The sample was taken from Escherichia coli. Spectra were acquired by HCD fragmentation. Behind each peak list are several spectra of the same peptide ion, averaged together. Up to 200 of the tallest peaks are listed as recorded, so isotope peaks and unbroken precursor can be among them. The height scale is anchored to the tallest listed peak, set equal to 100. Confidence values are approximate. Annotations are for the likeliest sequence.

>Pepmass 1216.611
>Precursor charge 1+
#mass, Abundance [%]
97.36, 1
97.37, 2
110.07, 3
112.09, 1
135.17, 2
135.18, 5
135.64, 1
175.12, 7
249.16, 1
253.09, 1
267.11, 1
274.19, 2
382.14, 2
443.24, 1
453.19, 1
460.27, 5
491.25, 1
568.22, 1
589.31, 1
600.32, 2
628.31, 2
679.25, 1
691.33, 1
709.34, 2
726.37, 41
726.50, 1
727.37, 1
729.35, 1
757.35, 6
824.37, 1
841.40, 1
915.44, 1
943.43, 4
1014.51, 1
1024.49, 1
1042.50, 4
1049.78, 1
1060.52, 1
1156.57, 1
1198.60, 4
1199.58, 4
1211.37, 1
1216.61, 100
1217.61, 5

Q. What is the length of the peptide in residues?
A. Its length is 9 residues.

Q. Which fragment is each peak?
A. 175.12 [y1] | 274.19 [y2] | 460.27 [y3] | 589.31 [y4] | 726.37 [y5] | 491.25 [b4] | 628.31 [b5] | 757.35 [b6] | 943.43 [b7] | 1042.50 [b8] | 709.34 [y5-NH3] | 824.37 [y6-NH3] | 1024.49 [b8-H2O] | 249.16 [a2] | 600.32 [a5] | 729.35 [a6] | 915.44 [a7] | 1014.51 [a8] | 1198.60 [precursor-H2O] | 1199.58 [precursor-NH3] | 1216.61 [precursor] | 253.09 [int DH] | 267.11 [int HE] | 382.14 [int DHE] | 453.19 [int HEW] | 568.22 [int DHEW] | 110.07 [immonium H] | 112.09 [immonium R-NH3] | 727.37 [y5 iso1] | 1217.61 [precursor iso1]

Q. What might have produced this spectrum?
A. YLVDHEWVR
Posterior probability: 99%

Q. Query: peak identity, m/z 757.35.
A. The signal at m/z 757.35 is annotated b6: the first 6 residues (YLVDHE), charge 1+.

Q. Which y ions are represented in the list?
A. y1, y2, y3, y4 and y5.

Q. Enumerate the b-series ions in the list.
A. b4, b5, b6, b7 and b8.